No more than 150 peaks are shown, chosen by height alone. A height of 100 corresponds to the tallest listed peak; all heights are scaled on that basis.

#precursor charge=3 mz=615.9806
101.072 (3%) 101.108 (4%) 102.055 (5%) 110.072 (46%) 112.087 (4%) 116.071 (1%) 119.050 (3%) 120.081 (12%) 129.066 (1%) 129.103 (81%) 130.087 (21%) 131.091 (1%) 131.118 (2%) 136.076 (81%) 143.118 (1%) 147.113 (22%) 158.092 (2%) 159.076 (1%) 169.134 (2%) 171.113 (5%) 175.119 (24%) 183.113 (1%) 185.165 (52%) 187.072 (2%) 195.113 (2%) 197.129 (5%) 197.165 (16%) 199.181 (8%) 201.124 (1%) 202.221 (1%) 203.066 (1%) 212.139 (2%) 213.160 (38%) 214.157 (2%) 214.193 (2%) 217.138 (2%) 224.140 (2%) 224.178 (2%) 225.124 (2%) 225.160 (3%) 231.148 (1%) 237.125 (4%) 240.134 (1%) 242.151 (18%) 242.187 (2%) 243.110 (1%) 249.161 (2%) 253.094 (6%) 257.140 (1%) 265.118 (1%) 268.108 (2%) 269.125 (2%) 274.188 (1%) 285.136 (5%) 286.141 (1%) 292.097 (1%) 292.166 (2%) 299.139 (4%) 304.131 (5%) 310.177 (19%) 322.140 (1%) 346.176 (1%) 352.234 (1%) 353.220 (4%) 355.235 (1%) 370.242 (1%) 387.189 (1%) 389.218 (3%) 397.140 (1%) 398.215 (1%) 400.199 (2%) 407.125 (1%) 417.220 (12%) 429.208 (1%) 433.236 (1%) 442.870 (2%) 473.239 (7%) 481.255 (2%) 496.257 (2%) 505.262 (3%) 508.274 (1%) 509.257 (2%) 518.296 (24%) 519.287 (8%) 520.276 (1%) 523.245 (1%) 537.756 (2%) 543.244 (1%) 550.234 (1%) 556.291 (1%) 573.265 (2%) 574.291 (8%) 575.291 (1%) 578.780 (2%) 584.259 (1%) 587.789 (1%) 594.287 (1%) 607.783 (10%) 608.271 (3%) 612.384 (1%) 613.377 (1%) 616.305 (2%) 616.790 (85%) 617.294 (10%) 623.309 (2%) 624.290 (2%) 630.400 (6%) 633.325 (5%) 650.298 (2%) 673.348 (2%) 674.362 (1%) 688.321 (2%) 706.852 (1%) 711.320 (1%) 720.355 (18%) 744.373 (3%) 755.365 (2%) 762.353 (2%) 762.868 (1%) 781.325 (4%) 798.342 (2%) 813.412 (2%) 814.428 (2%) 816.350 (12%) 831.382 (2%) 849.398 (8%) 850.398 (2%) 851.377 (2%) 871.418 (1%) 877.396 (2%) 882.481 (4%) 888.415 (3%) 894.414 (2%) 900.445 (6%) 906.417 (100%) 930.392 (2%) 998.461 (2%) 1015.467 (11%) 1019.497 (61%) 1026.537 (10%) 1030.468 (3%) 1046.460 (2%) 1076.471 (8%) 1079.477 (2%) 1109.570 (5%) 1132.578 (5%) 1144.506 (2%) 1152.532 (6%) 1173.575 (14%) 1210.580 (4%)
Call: KIQLFHDSGM[+15.9949]VTYYK (prob. 0.99)
Formula: C85H128N20O24S
Theoretical neutral mass: 1844.9131 Da
Matched intensity: 37%
Observed mass: 1844.920 Da
Stretches of unproven order: K1-I2, L4-F5, S8-G9
Fragment assignments:
immonium Q	101.07
a1	101.11
immonium H	110.07
immonium F	120.08
y1-H2O	129.10
y1-NH3	130.09
y1-NH3 13C	131.09
immonium Y	136.08
y1	147.11
a2	214.19
b2-H2O	224.18
b2-NH3	225.16
y3 2+	237.13
b2	242.19
int(SGM[+15.9949])	292.10
y2-H2O	292.17
int(GM[+15.9949]V)	304.13
y2	310.18
b3-H2O	352.23
b3-NH3	353.22
int(IQL)	355.24
b3	370.24
int(QLF)	389.22
int(DSGM[+15.9949])	407.13
b7-NH3 2+	433.24
y3	473.24
b9-NH3 2+	505.26
y4	574.29
y4 13C	575.29
b10-NH3 2+	578.78
b5-H2O	612.38
b5-NH3	613.38
b5	630.40
y5	673.35
y7-CH4SO	813.41
b7	882.48
y8-CH4SO	900.45
b9	1026.54
y9	1079.48
b10-CH4SO	1109.57
y10-CH4SO	1152.53
b10	1173.58
Likely co-fragmented peptide: VLIGESDTLER (2+), giving y1 175.12, b2 213.16, y4 518.30, y5 633.33, y6 720.36, y7 849.40, y8 906.42, y9 1019.50

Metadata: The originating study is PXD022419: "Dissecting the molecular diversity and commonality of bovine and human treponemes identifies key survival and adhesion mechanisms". Conditions of this sample: material: cell pellet. Proteolytic enzyme: trypsin. Instrument = Q Exactive.